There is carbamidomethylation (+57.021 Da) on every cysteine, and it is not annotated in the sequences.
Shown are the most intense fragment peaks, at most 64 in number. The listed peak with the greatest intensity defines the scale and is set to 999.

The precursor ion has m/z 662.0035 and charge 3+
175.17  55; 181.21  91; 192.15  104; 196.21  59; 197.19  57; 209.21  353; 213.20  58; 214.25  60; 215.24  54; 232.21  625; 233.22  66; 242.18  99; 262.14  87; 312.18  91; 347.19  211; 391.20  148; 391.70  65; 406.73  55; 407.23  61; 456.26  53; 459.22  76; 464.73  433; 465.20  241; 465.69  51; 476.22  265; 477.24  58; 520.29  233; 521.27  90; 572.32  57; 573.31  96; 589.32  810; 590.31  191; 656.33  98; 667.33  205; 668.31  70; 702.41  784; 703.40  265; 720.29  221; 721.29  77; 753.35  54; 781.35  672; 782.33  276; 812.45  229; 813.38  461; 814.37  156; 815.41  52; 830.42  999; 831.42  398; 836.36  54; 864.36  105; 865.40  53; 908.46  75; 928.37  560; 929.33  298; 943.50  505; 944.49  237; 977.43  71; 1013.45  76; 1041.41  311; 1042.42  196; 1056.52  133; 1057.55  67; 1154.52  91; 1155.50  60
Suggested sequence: AHPDVFNM(+15.99)LLQILEDGR (confidence 0.99)
Elemental formula: C87H138N24O27S
Calculated mass: 1982.9884 Da
Precursor error: +0.1 ppm
Share of listed intensity explained: 81%
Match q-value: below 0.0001
From protein: ATPase AAA-2 (Tery_2437, Q112C2)
Protein positions: 623-639
Stretches of unproven order: A1-H2, P3-V5
Fragment assignments: y1 = 175.17; a2 = 181.21; b2 = 209.21; y2 = 232.21; y3 = 347.19; b7^2 = 391.20; y4-17 = 459.22; b8^2 = 464.73; y4 = 476.22; y4 13C = 477.24; b5 = 520.29; y5-17 = 572.32; y5 = 589.32; y5 13C = 590.31; p-18^3 = 656.33; b6 = 667.33; b6 13C = 668.31; y6 = 702.41; y6 13C = 703.40; a7 = 753.35; b7 = 781.35; y7-18 = 812.45; y7-17 = 813.38; y7-17 13C = 814.37; y7 = 830.42; y7 13C = 831.42; b8 = 928.37; b8 13C = 929.33; y8 = 943.50; y8 13C = 944.49; b9 = 1041.41; b9 13C = 1042.42; y9 = 1056.52; y9 13C = 1057.55; b10 = 1154.52; b10 13C = 1155.50

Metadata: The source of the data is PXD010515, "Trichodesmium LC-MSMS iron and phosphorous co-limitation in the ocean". Derived from Trichodesmium erythraeum IMS101. Experimental condition: strain: IMS101. The protease used was trypsin. Instrument | Orbitrap Fusion. MS2 resolution: low (0.5 m/z tolerance).